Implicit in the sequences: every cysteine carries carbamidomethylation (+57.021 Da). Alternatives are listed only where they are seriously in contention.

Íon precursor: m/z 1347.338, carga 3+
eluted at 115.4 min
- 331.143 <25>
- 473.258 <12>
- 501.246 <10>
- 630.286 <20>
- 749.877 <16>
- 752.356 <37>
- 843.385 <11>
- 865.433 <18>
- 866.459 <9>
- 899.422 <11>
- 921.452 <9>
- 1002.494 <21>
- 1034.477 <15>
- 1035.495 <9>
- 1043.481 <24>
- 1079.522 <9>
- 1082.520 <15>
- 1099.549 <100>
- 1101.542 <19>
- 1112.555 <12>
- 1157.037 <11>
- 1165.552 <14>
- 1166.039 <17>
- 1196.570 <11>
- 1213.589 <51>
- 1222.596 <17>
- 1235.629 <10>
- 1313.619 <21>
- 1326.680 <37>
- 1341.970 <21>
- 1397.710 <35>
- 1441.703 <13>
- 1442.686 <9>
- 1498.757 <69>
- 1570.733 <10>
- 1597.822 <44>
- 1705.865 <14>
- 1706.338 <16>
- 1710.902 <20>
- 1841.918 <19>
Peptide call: CAVGIEPDKETIQENLSNSLMLVTALNPHIGYENAAK
Est. probability: 99%
Mods: only the fixed ones | Elemental formula: C174H283N47O59S2 | Theoretical neutral mass: 4039.0031 Da | Matched intensity: 80% | Cleavages seen: 19 of 36 | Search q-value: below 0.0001 | Taxon: Bacillus atrophaeus | Order not fixed by the main ion series: C1-V3, G4-I5, P7-I12, N15-L16, S17-S19, G31-K37
Ions assigned:
331.143,b3
501.246,b5
630.286,b6
749.877,y14²⁺
752.356,y7
865.433,y8
899.422,b16²⁺
1002.494,y9
1034.477,b19-H2O²⁺
1043.481,b19²⁺
1082.520,y10-NH3
1099.549,y10
1157.037,b21-NH3²⁺
1165.552,b21²⁺
1196.570,y11-NH3
1213.589,y11
1235.629,y23²⁺
1313.619,b12
1326.680,y12
1397.710,y13
1441.703,b13
1498.757,y14
1570.733,b14
1597.822,y15
1705.865,y31²⁺
1710.902,y16
1841.918,y17

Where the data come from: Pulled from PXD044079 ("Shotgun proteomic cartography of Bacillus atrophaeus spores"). The sample under study is from Bacillus atrophaeus ATCC 9372. Proteolysis: trypsin. Acquisition instrument: Q Exactive HF.